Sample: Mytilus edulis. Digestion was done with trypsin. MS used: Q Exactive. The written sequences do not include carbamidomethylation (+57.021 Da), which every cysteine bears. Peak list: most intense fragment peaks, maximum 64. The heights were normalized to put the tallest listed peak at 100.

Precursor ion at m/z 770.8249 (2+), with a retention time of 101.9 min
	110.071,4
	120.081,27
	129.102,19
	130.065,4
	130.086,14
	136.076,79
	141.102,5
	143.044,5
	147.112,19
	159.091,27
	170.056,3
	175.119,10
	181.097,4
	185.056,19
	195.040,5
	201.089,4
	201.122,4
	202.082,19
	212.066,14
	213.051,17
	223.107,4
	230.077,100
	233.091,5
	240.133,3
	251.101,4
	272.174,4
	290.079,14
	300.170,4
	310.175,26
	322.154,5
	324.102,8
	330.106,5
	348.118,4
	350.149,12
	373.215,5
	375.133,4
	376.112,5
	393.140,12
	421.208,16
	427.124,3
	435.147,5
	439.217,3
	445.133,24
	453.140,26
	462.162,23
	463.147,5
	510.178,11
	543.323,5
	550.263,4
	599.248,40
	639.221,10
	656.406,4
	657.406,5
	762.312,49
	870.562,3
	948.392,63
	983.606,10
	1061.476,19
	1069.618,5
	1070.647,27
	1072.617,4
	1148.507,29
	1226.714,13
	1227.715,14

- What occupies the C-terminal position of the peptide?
  It is lysine (K).

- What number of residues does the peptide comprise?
  Residues: 11.

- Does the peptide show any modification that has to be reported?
  Nope.

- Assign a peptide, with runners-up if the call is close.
  DNYSIWYCEYK
Confidence: very strong

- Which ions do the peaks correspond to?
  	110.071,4 n/a
	120.081,27 n/a
	129.102,19 y1-H2O+
	130.065,4 n/a
	130.086,14 y1-NH3+
	136.076,79 imm. Y
	141.102,5 n/a
	143.044,5 n/a
	147.112,19 y1+
	159.091,27 imm. W
	170.056,3 n/a
	175.119,10 n/a
	181.097,4 n/a
	185.056,19 n/a
	195.040,5 n/a
	201.089,4 n/a
	201.122,4 internal SI
	202.082,19 a2+
	212.066,14 b2-H2O+
	213.051,17 b2-NH3+
	223.107,4 internal YS-CO
	230.077,100 b2+
	233.091,5 internal YS-H2O
	240.133,3 n/a
	251.101,4 internal YS
	272.174,4 internal IW-CO
	290.079,14 internal CE
	300.170,4 internal IW
	310.175,26 y2+
	322.154,5 internal WY-CO
	324.102,8 internal YC
	330.106,5 n/a
	348.118,4 n/a
	350.149,12 internal WY
	373.215,5 n/a
	375.133,4 b3-H2O+
	376.112,5 b3-NH3+
	393.140,12 b3+
	421.208,16 y3-H2O+
	427.124,3 n/a
	435.147,5 n/a
	439.217,3 y3+
	445.133,24 n/a
	453.140,26 internal YCE
	462.162,23 b4-H2O+
	463.147,5 b4-NH3+
	510.178,11 internal WYC
	543.323,5 n/a
	550.263,4 internal YSIW
	599.248,40 y4+
	639.221,10 internal WYCE
	656.406,4 n/a
	657.406,5 n/a
	762.312,49 y5+
	870.562,3 n/a
	948.392,63 y6+
	983.606,10 n/a
	1061.476,19 y7+
	1069.618,5 n/a
	1070.647,27 n/a
	1072.617,4 n/a
	1148.507,29 y8+
	1226.714,13 n/a
	1227.715,14 n/a

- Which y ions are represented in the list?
  y1, y2, y3, y4, y5, y6, y7 and y8.

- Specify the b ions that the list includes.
  b2 and b3.